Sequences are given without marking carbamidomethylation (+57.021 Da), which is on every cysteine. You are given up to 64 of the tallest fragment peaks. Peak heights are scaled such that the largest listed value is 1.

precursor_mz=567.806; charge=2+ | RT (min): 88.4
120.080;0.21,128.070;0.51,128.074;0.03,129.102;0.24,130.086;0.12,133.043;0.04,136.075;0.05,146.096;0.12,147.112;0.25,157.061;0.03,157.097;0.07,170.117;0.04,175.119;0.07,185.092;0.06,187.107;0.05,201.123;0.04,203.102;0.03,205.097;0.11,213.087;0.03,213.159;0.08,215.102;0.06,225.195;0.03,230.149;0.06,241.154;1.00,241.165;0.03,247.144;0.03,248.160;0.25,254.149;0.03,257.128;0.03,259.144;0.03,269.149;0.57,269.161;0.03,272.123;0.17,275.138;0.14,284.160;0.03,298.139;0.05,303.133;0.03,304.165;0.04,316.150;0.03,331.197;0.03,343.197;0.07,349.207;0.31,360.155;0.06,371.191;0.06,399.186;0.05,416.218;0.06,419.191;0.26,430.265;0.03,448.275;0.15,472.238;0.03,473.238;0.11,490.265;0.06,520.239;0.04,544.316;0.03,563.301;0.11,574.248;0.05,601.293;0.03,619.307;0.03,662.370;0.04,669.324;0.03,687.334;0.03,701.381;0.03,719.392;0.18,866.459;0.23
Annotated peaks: 147.11 -> y1, 248.16 -> y2, 349.21 -> y3, 448.28 -> y4, 563.30 -> y5, 662.37 -> y6, 719.39 -> y7, 866.46 -> y8, 269.15 -> b2, 416.22 -> b3, 473.24 -> b4, 687.33 -> b6, 129.10 -> y1-H2O, 130.09 -> y1-NH3, 230.15 -> y2-H2O, 331.20 -> y3-H2O, 430.27 -> y4-H2O, 701.38 -> y7-H2O, 669.32 -> b6-H2O, 241.15 -> a2, 157.10 -> GV internal, 185.09 -> TT-H2O internal, 187.11 -> VD-CO internal, 201.12 -> VT internal, 203.10 -> TT internal, 205.10 -> FG internal, 215.10 -> VD internal, 272.12 -> GVD internal, 298.14 -> DVT-H2O internal, 304.17 -> FGV internal, 316.15 -> DVT internal, 371.19 -> GVDV internal, 419.19 -> FGVD internal, 120.08 -> Imm-F
Call: (+26.02)-IEFGVDVTTK - 85%; or anything else - 15%
PTMs: an acetaldehyde adduct on the N-terminus; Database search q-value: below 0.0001; Protein: Bifunctional phosphoribosylaminoimidazole carboxylase/phosphoribosylaminoimidazole succinocarboxamide synthetase (PAICS, P22234); Species: Homo sapiens; Observed mass: 1133.597 Da

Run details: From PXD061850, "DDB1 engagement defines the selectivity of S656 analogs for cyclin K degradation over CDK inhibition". The sample was taken from Homo sapiens. Conditions of this sample: strain: OCI-AML5; material: cells. Digested with trypsin. Note that the data were acquired on Q Exactive HF with HCD fragmentation.